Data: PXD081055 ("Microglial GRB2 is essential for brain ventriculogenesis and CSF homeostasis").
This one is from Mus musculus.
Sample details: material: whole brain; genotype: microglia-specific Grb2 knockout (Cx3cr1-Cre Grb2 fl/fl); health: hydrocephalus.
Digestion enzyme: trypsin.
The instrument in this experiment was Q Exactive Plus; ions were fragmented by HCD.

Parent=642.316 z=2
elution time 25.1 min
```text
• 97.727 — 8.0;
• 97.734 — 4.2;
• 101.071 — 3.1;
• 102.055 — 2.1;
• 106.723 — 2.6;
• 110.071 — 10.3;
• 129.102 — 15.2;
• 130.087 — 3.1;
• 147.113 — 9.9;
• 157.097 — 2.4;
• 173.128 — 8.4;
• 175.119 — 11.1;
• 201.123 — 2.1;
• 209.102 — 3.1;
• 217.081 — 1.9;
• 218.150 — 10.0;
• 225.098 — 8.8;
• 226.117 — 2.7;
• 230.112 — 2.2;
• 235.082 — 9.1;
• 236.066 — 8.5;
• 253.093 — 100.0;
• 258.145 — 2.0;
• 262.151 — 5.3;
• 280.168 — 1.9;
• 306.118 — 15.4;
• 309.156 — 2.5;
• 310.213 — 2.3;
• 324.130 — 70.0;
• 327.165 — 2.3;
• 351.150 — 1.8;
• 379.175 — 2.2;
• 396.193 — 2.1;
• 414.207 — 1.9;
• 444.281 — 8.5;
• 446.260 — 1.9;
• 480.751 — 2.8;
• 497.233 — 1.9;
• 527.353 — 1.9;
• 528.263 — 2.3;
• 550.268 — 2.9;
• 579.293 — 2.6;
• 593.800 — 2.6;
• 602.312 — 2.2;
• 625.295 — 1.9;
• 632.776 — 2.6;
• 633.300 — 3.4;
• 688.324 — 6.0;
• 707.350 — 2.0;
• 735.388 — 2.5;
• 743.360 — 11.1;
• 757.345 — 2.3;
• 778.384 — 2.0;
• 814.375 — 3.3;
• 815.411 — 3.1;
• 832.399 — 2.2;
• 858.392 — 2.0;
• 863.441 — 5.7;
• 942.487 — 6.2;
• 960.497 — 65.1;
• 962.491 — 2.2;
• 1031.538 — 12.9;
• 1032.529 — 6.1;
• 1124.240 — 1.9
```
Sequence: DHAPGATSTLDAK [99%]
Modifications: none
Molecular formula: C53H86N16O21
Matched intensity: 70%
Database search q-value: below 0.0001
Species: Mus musculus
Peak identities:
```text
• 97.727 — 8.0 "?";
• 97.734 — 4.2 "?";
• 101.071 — 3.1 "?";
• 102.055 — 2.1 "?";
• 106.723 — 2.6 "?";
• 110.071 — 10.3 "imm H";
• 129.102 — 15.2 "y1-H2O";
• 130.087 — 3.1 "y1-NH3";
• 147.113 — 9.9 "y1";
• 157.097 — 2.4 "?";
• 173.128 — 8.4 "?";
• 175.119 — 11.1 "?";
• 201.123 — 2.1 "y2-NH3";
• 209.102 — 3.1 "int. HA";
• 217.081 — 1.9 "?";
• 218.150 — 10.0 "y2";
• 225.098 — 8.8 "a2";
• 226.117 — 2.7 "int. APG";
• 230.112 — 2.2 "int. GAT";
• 235.082 — 9.1 "b2-H2O";
• 236.066 — 8.5 "?";
• 253.093 — 100.0 "b2";
• 258.145 — 2.0 "?";
• 262.151 — 5.3 "?";
• 280.168 — 1.9 "?";
• 306.118 — 15.4 "b3-H2O";
• 309.156 — 2.5 "?";
• 310.213 — 2.3 "?";
• 324.130 — 70.0 "b3";
• 327.165 — 2.3 "int. PGAT";
• 351.150 — 1.8 "?";
• 379.175 — 2.2 "?";
• 396.193 — 2.1 "?";
• 414.207 — 1.9 "?";
• 444.281 — 8.5 "?";
• 446.260 — 1.9 "y4";
• 480.751 — 2.8 "y10++";
• 497.233 — 1.9 "?";
• 527.353 — 1.9 "?";
• 528.263 — 2.3 "?";
• 550.268 — 2.9 "?";
• 579.293 — 2.6 "?";
• 593.800 — 2.6 "?";
• 602.312 — 2.2 "?";
• 625.295 — 1.9 "?";
• 632.776 — 2.6 "?";
• 633.300 — 3.4 "?";
• 688.324 — 6.0 "?";
• 707.350 — 2.0 "?";
• 735.388 — 2.5 "y7";
• 743.360 — 11.1 "?";
• 757.345 — 2.3 "?";
• 778.384 — 2.0 "?";
• 814.375 — 3.3 "?";
• 815.411 — 3.1 "?";
• 832.399 — 2.2 "?";
• 858.392 — 2.0 "?";
• 863.441 — 5.7 "y9";
• 942.487 — 6.2 "y10-H2O";
• 960.497 — 65.1 "y10";
• 962.491 — 2.2 "?";
• 1031.538 — 12.9 "y11";
• 1032.529 — 6.1 "?";
• 1124.240 — 1.9 "?"
```